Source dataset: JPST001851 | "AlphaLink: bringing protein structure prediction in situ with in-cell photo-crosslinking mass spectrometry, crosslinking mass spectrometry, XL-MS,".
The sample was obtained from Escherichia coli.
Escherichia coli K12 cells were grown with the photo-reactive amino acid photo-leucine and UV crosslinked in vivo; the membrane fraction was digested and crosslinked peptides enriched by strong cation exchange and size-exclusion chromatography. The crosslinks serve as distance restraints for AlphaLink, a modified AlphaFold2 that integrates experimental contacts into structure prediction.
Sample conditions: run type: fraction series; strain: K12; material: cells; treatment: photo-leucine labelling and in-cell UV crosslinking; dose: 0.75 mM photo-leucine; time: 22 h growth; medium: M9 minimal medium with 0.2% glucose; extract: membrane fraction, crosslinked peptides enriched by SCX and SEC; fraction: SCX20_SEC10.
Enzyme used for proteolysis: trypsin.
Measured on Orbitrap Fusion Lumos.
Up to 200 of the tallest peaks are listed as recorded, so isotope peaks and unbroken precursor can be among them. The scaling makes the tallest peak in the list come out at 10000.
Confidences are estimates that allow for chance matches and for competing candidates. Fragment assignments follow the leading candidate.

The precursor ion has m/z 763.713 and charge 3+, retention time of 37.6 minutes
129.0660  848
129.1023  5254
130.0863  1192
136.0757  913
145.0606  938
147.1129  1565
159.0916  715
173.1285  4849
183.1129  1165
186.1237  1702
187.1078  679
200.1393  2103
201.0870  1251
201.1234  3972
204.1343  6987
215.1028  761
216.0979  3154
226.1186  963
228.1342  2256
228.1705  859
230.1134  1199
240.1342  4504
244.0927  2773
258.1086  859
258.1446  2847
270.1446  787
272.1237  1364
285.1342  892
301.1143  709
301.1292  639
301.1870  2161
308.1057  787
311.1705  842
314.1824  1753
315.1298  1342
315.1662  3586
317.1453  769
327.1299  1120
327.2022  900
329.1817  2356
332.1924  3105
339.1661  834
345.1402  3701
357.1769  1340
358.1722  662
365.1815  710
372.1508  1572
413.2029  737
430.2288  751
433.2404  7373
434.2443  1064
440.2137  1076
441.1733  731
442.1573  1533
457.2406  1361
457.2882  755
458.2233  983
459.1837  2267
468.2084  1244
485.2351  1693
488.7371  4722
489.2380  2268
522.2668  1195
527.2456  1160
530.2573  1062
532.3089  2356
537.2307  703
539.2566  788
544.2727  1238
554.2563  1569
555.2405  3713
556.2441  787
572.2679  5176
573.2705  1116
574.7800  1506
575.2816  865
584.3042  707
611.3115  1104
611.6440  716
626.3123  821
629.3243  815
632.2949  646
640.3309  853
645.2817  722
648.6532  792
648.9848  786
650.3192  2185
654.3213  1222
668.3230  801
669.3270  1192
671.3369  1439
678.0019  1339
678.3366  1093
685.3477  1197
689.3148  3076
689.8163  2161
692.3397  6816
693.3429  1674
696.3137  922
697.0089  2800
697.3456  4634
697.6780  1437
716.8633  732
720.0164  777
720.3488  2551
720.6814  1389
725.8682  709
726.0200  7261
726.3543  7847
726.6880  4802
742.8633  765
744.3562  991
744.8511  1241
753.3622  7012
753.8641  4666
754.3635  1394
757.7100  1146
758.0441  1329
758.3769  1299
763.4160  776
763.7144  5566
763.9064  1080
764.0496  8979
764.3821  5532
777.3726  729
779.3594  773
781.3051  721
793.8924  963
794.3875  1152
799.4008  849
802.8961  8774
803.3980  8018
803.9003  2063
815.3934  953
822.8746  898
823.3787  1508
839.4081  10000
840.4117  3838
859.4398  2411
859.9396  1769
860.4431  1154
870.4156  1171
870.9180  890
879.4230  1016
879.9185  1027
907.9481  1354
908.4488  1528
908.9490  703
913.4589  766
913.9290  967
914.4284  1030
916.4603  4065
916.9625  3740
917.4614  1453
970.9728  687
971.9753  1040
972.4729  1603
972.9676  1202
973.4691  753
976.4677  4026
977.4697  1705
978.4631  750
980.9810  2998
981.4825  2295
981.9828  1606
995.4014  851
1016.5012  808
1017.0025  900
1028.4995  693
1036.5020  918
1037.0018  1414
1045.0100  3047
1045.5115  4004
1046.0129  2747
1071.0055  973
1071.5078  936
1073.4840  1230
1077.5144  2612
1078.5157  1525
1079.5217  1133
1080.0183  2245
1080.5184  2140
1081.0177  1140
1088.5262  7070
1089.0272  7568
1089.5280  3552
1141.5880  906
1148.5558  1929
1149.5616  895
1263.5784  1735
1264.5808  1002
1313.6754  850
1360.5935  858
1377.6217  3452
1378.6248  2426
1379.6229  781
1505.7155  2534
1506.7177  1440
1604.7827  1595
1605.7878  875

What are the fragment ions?
147.11 = y1; 204.13 = y2; 332.19 = y3; 433.24 = y4; 532.31 = y5; 692.34 = y6; 839.41 = y7; 976.47 = y8; 488.74 = y8²⁺; 1077.51 = y9; 539.26 = y9²⁺; 1148.56 = y10; 574.78 = y10²⁺; 1263.58 = y11; 632.29 = y11²⁺; 1377.62 = y12; 689.31 = y12²⁺; 1505.72 = y13; 753.36 = y13²⁺; 1604.78 = y14; 802.90 = y14²⁺; 859.44 = y15²⁺; 916.46 = y16²⁺; 980.98 = y17²⁺; 1016.50 = y18²⁺; 678.00 = y18³⁺; 1045.01 = y19²⁺; 697.01 = y19³⁺; 1088.53 = y20²⁺; 726.02 = y20³⁺; 201.12 = b2; 258.14 = b3; 329.18 = b4; 458.22 = b5; 572.27 = b6; 685.35 = b7; 1141.59 = b11; 1313.68 = b13; 725.87 = b14²⁺; 799.40 = b15²⁺; 879.42 = b16²⁺; 129.10 = y1-H2O; 130.09 = y1-NH3; 186.12 = y2-H2O; 187.11 = y2-NH3; 314.18 = y3-H2O; 315.17 = y3-NH3; 530.26 = y9-H2O²⁺; 1360.59 = y12-NH3; 744.36 = y13-H2O²⁺; 744.85 = y13-NH3²⁺; 793.89 = y14-H2O²⁺; 794.39 = y14-NH3²⁺; 907.95 = y16-NH3²⁺; 971.98 = y17-H2O²⁺; 972.47 = y17-NH3²⁺; 1036.50 = y19-NH3²⁺; 1080.02 = y20-NH3²⁺; 183.11 = b2-H2O; 240.13 = b3-H2O; 311.17 = b4-H2O; 440.21 = b5-H2O; 554.26 = b6-H2O; 555.24 = b6-NH3; 668.32 = b7-NH3; 716.86 = b14-H2O²⁺; 870.42 = b16-H2O²⁺; 173.13 = a2; 301.19 = a4; 430.23 = a5; 544.27 = a6; 757.71 = precursor-H2O³⁺; 763.71 = precursor³⁺; 129.07 = internal GA; 145.06 = internal SG; 200.14 = internal NI-CO; 201.09 = internal AE; 216.10 = internal SGA; 228.13 = internal NI; 228.17 = internal VK; 230.11 = internal TQ; 244.09 = internal EN; 258.11 = internal GAE; 285.13 = internal HF; 301.11 = internal NDA; 308.11 = internal FC(cam); 315.13 = internal AEN; 327.20 = internal NIV; 339.17 = internal ENI-H2O; 345.14 = internal SGAE; 357.18 = internal ENI; 358.17 = internal KND; 372.15 = internal GAEN; 457.24 = internal VKND; 434.24 = y4+i; 489.24 = y8²⁺+i; 556.24 = b6-NH3+i; 573.27 = b6+i; 575.28 = y10²⁺+i; 678.34 = y18³⁺+i; 689.82 = y12²⁺+i; 693.34 = y6+i; 697.35 = y19³⁺+i; 697.68 = y19³⁺+2i; 726.35 = y20³⁺+i; 726.69 = y20³⁺+2i; 753.86 = y13²⁺+i; 754.36 = y13²⁺+2i; 758.04 = precursor-H2O³⁺+i; 758.38 = precursor-H2O³⁺+2i; 764.05 = precursor³⁺+i; 764.38 = precursor³⁺+2i; 803.40 = y14²⁺+i; 803.90 = y14²⁺+2i; 840.41 = y7+i; 859.94 = y15²⁺+i; 860.44 = y15²⁺+2i; 870.92 = b16-H2O²⁺+i; 879.92 = b16²⁺+i; 908.45 = y16-NH3²⁺+i; 908.95 = y16-NH3²⁺+2i; 916.96 = y16²⁺+i; 917.46 = y16²⁺+2i; 972.97 = y17-NH3²⁺+i; 973.47 = y17-NH3²⁺+2i; 977.47 = y8+i; 981.48 = y17²⁺+i; 981.98 = y17²⁺+2i; 1017.00 = y18²⁺+i; 1037.00 = y19-NH3²⁺+i; 1045.51 = y19²⁺+i; 1046.01 = y19²⁺+2i; 1078.52 = y9+i; 1079.52 = y9+2i; 1080.52 = y20-NH3²⁺+i; 1081.02 = y20-NH3²⁺+2i; 1089.03 = y20²⁺+i; 1089.53 = y20²⁺+2i; 1149.56 = y10+i; 1264.58 = y11+i; 1378.62 = y12+i; 1379.62 = y12+2i; 1506.72 = y13+i; 1605.79 = y14+i

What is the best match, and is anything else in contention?
ISGAENIVKNDATHFC(cam)VTQGK, firm, 99%